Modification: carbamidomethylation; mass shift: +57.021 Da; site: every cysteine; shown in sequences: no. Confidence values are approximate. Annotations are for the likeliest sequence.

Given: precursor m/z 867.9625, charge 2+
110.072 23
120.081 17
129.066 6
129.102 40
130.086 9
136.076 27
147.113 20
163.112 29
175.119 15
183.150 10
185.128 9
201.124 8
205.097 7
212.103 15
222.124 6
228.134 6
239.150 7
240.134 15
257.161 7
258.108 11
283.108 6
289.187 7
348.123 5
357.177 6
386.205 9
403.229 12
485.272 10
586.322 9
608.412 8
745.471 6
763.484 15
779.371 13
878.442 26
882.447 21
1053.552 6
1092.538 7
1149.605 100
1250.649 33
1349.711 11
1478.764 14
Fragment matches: 120.08 -> imm. F, 175.12 -> y(1), 201.12 -> internal-VT, 228.13 -> internal-GIG, 239.15 -> b(2)-H2O, 240.13 -> b(2)-NH3, 257.16 -> b(2), 258.11 -> internal-QE, 357.18 -> internal-QEV, 386.21 -> b(3), 485.27 -> b(4), 586.32 -> b(5), 882.45 -> y(7), 1149.61 -> y(10), 1250.65 -> y(11), 1349.71 -> y(12), 1478.76 -> y(13)
Proposed peptide: KQEVTPGIGQFEVFR
Confidence: 90%
Mods: none | Calculated mass: 1733.9101 Da | Precursor mass error: +0.2 ppm | Explained intensity: 49% | Cleavages seen: 6 of 14 | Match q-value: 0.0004 | Measured neutral mass: 1733.910 Da | Order not fixed by the main ion series: K1-Q2, P6-I8, G9-F14

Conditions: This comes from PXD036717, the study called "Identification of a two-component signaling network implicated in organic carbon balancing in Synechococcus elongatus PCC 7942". Species of origin: Synechococcus elongatus PCC 7942 = FACHB-805. The sample: strain: PCC 7942; material: cells; genotype: sucrose export strain (CscB-SPS); extract: streptavidin-enriched biotinylated proteins; comparison: ManS-APEX2 bait versus parent strain without fusion. Cleaved with trypsin. Which instrument? Q Exactive. Note that fragments of known charge are reported as if singly charged.